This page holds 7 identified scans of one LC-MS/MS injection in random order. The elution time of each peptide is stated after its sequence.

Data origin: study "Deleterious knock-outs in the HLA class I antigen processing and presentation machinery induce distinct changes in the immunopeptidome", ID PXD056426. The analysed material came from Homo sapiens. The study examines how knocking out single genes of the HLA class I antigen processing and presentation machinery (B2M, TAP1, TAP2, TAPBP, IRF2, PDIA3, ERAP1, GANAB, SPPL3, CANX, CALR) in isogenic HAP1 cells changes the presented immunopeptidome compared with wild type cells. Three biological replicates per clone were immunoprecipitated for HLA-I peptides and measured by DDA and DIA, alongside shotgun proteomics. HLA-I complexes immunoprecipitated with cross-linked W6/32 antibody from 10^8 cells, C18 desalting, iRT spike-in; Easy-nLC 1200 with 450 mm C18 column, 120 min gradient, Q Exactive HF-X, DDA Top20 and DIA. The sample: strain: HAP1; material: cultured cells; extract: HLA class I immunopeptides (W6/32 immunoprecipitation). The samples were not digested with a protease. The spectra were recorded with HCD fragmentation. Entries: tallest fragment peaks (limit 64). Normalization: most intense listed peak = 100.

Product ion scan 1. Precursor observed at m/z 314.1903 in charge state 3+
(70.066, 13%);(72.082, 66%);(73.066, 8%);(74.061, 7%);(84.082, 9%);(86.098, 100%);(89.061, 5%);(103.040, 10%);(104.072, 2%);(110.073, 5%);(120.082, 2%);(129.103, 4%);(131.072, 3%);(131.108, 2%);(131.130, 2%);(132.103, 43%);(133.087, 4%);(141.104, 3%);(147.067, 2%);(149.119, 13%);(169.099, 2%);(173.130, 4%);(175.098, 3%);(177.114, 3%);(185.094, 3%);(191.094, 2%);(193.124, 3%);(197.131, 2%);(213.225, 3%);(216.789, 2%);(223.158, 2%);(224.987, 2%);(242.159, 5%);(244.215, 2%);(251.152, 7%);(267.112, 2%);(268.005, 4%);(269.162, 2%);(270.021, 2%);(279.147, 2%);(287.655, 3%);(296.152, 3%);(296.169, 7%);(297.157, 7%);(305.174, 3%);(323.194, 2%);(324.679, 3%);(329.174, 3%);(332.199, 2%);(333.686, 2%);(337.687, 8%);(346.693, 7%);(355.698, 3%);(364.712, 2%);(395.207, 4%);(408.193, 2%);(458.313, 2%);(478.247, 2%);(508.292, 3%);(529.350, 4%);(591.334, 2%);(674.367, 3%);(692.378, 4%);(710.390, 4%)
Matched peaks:
132.10	y1 +L
395.21	b3 +KEH
508.29	b4 +L
305.17	b5++ +T
710.39	b6 +T
355.70	b6++
591.33	b5-H2O
296.17	b5-H2O++
692.38	b6-H2O
346.69	b6-H2O++
223.16	internal HL-CO
251.15	internal HL
267.11	internal EH
72.08	imm. V
74.06	imm. T
84.08	imm. K-NH3
86.10	imm. L/I
110.07	imm. H
Candidates:
#1 KEHLTTVL: confident, 99%
Retention time: 45.4 min

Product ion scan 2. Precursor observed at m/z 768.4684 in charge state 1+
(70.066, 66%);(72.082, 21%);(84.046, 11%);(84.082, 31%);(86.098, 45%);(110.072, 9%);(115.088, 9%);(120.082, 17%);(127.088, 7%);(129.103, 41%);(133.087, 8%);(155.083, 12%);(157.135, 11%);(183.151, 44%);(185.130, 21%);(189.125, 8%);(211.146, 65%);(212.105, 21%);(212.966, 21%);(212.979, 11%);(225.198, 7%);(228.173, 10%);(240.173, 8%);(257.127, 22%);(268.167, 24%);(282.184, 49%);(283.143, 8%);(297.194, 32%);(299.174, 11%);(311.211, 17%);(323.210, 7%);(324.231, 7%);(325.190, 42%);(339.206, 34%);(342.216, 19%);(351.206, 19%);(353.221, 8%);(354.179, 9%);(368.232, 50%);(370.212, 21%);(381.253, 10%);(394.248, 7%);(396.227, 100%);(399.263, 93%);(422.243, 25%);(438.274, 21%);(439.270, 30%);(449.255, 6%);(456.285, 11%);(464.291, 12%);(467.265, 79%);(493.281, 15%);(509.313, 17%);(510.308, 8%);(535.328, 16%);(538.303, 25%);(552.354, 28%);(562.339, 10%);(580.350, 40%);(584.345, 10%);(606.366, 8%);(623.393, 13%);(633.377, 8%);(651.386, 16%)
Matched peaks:
189.13	y2 +AV
399.26	y4 +PL
456.29	y5 +G
584.35	y7 +AG
185.13	b2 +AL
370.21	b5 +AGG
467.27	b6 +P
580.35	b7 +L
651.39	b8 +A
381.25	y4-H2O
449.26	b6-H2O
562.34	b7-H2O
633.38	b8-H2O
157.14	a2
228.17	a3
342.22	a5
439.27	a6
552.35	a7
623.39	a8
212.11	internal GGP
268.17	internal GPL
282.18	internal PLA
283.14	internal AGGP
299.17	internal LAGG
325.19	internal GGPL
339.21	internal GPLA
70.07	imm. P
72.08	imm. V
86.10	imm. L/I
Candidates:
#1 ALAGGPLAV: confident, 99%
Retention time: 84.3 min

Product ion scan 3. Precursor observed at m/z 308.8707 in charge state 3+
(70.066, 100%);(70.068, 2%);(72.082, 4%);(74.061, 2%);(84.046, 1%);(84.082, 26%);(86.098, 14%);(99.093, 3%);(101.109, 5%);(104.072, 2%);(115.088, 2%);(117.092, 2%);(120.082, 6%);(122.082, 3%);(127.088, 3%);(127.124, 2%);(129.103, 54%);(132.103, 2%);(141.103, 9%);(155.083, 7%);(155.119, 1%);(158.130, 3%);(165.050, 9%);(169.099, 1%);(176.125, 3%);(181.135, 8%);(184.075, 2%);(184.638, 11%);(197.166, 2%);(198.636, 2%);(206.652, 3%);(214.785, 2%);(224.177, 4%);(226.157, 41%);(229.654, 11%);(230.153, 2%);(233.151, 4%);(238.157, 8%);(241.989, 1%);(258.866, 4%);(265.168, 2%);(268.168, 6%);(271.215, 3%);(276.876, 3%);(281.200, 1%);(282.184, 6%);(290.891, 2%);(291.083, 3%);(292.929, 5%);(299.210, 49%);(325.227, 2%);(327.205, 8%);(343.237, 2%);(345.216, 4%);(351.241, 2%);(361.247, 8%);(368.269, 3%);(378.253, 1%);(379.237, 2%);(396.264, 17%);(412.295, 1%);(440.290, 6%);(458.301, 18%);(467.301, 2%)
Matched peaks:
132.10	y1 +L
233.15	y2 +T
361.25	y3 +K
458.30	y4 +P
229.65	y4++
299.21	b3 +KLG
396.26	b4 +P
198.64	b4++
467.30	b5 +A
343.24	y3-H2O
440.29	y4-H2O
224.18	b2-H2O
281.20	b3-H2O
282.18	b3-NH3
141.10	b3-H2O++
378.25	b4-H2O
379.24	b4-NH3
101.11	a1
271.22	a3
368.27	a4
127.09	internal GP-CO
155.08	internal GP
169.10	internal PA
226.16	internal PK
230.15	internal KT
268.17	internal LGP
327.21	internal PKT
70.07	imm. P
74.06	imm. T
84.08	imm. K-NH3
86.10	imm. L/I
Candidates:
#1 KLGPAPKTL: confident, 99%
Retention time: 39.1 min

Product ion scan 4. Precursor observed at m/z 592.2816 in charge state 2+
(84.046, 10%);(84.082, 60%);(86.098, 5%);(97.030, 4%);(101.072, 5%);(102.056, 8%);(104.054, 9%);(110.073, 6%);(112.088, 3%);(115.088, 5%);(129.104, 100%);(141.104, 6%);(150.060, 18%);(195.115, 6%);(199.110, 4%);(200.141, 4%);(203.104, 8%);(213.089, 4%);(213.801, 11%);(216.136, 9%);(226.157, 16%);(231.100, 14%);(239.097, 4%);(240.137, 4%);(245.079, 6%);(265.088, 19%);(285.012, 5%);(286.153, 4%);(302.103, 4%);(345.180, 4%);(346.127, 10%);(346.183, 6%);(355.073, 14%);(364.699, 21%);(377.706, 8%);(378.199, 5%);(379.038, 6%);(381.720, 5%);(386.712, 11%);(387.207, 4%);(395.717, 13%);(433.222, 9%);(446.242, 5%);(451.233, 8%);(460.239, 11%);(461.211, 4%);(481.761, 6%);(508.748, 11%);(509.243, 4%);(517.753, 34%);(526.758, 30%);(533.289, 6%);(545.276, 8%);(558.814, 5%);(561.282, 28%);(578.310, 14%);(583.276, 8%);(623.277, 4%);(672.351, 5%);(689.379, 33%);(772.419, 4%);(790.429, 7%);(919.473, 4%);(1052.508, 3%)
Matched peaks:
150.06	y1 +M
265.09	y2 +D
623.28	y5 +KTE
286.15	b2 +RE
433.22	b3 +F
561.28	b4 +Q
689.38	b5 +K
790.43	b6 +T
395.72	b6++
919.47	b7 +E
460.24	b7++
517.75	b8++ +D
672.35	b5-NH3
772.42	b6-H2O
386.71	b6-H2O++
387.21	b6-NH3++
451.23	b7-H2O++
508.75	b8-H2O++
509.24	b8-NH3++
533.29	a4
583.28	precursor-H2O++
346.13	internal TED
84.05	imm. E-H2O
84.08	imm. K-NH3
101.07	imm. Q
102.06	imm. E
104.05	imm. M
112.09	imm. R-NH3
Candidates:
#1 REFQKTEDM: confident, 99%
Retention time: 25.9 min

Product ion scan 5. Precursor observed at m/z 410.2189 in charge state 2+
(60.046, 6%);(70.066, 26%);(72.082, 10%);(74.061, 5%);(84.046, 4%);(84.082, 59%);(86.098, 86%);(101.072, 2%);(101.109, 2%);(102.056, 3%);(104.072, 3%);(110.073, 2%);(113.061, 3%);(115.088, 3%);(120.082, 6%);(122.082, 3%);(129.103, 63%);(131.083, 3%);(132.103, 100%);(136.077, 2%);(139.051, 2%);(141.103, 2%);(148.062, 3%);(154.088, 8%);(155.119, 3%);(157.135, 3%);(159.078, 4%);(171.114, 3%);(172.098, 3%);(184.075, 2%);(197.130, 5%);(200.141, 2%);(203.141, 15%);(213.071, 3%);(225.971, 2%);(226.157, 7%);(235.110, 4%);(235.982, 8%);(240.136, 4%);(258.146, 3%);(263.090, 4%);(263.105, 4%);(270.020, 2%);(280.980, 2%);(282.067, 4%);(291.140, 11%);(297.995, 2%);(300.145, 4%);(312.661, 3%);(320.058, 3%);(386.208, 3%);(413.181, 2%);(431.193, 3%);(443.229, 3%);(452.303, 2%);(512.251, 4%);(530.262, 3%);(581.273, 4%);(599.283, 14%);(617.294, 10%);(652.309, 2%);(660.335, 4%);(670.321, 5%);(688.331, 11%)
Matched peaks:
132.10	y1 +L
203.14	y2 +A
258.15	b2 +KE
386.21	b4 +GA
443.23	b5 +G
530.26	b6 +S
617.29	b7 +S
688.33	b8 +A
240.14	b2-H2O
512.25	b6-H2O
599.28	b7-H2O
300.15	b7-H2O++
670.32	b8-H2O
101.11	a1
660.34	a8
131.08	internal SA-CO
159.08	internal SA
60.05	imm. S
84.05	imm. E-H2O
84.08	imm. K-NH3
86.10	imm. L/I
102.06	imm. E
Candidates:
#1 KEGAGSSAL: confident, 99%
Retention time: 20.4 min

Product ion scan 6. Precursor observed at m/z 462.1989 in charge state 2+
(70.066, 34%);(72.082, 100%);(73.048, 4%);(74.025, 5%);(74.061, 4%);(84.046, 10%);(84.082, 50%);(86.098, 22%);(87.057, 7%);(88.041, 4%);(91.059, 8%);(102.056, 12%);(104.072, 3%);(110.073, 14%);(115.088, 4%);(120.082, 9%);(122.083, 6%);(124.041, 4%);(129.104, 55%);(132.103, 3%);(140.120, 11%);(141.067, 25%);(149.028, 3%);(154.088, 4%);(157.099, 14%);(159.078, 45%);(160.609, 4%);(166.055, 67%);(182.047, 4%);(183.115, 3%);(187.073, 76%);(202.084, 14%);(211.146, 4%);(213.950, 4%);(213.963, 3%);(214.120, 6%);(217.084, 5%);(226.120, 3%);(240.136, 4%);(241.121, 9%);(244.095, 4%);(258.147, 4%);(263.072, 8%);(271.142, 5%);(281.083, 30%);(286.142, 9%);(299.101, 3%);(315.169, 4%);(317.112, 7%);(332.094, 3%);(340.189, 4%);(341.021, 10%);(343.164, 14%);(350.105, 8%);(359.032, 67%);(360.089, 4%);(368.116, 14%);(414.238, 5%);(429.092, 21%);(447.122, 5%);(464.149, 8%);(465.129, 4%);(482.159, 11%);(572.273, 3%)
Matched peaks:
166.06	y1 +M(+15.99)
281.08	y2 +D
368.12	y3 +S
482.16	y4 +N
187.07	b2 +GE
286.14	b3 +V
343.16	b4 +G
217.08	y2-CH4SO
263.07	y2-H2O
350.11	y3-H2O
464.15	y4-H2O
465.13	y4-NH3
159.08	a2
258.15	a3
315.17	a4
129.10	internal VG-CO
157.10	internal VG
202.08	internal NS
214.12	internal VN
271.14	internal GVN
299.10	internal NSD-H2O
317.11	internal NSD
72.08	imm. V
84.05	imm. E-H2O
87.06	imm. N
88.04	imm. D
102.06	imm. E
Candidates:
#1 GEVGVNSDM(+15.99): confident, 99%
Retention time: 30.4 min

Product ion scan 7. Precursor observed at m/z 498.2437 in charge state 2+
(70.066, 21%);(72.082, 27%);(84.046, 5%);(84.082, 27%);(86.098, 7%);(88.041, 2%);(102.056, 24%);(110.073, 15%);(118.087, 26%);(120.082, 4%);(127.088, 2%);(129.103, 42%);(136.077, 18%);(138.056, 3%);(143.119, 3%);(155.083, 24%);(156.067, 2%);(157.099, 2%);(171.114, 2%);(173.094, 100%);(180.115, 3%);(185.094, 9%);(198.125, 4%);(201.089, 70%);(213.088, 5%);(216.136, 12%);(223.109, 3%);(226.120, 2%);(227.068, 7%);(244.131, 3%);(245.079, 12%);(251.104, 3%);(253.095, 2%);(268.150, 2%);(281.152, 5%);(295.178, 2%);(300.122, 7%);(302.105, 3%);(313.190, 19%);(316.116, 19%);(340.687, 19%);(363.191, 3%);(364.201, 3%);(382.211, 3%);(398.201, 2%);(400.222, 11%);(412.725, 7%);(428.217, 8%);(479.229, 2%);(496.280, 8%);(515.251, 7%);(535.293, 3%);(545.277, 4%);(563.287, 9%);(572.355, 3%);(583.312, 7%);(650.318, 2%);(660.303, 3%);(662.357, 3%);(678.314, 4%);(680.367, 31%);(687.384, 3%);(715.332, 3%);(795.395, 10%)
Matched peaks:
118.09	y1 +V
281.15	y2 +Y
496.28	y4 +KS
583.31	y5 +S
680.37	y6 +P
340.69	y6++
795.40	y7 +D
398.20	y7++
201.09	b2 +AE
316.12	b3 +D
715.33	b7
662.36	y6-H2O
173.09	a2
157.10	internal PS-CO
185.09	internal PS
198.13	internal SK-H2O
213.09	internal DP
216.14	internal SK
223.11	internal SY-CO
227.07	internal ED-H2O
245.08	internal ED
251.10	internal SY
295.18	internal PSK-H2O
300.12	internal DPS
313.19	internal PSK
400.22	internal PSKS
428.22	internal DPSK
563.29	internal PSKSY
70.07	imm. P
72.08	imm. V
84.05	imm. E-H2O
84.08	imm. K-NH3
88.04	imm. D
102.06	imm. E
136.08	imm. Y
Candidates:
#1 AEDPSKSYV: confident, 99%
Retention time: 36.0 min